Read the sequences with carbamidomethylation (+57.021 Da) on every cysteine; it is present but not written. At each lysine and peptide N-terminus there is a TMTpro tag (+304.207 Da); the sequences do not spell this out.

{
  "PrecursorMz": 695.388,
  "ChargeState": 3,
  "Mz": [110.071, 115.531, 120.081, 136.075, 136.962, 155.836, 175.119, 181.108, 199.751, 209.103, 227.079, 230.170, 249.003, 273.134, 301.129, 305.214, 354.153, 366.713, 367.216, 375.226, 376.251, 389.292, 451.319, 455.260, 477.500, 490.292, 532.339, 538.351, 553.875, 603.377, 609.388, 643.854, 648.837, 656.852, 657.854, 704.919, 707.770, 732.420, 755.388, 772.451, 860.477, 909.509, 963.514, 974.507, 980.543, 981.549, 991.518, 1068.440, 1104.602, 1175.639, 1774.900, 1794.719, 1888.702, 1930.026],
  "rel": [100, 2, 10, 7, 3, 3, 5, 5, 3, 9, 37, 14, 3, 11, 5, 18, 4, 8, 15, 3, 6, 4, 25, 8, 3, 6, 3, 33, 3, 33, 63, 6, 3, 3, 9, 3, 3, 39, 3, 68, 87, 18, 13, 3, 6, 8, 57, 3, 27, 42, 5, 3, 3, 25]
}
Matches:
#1 ANLEQMLAHYASK (firm, 99%)
Theoretical neutral mass: 2083.1381 Da
Share of listed intensity explained: 78%
Bond coverage: 12 of 12
Observed mass: 2083.142 Da
Fragment assignments:
110.07  imm. H
136.08  imm. Y
181.11  internal AH-CO
209.10  internal AH
273.13  internal HY-CO
301.13  internal HY
305.21  intact tag
376.25  b1
451.32  y1
455.26  y5++
490.29  b2
538.35  y2
603.38  b3
609.39  y3
656.85  b9++
732.42  b4
772.45  y4
860.48  b5
909.51  y5
963.51  y6-NH3
980.54  y6
991.52  b6
1104.60  b7
1175.64  b8

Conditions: Digestion was done with trypsin. The experiment used Orbitrap Exploris 480 as its mass spectrometer. Where isotope peaks gave a fragment's charge, it was converted to its singly charged m/z.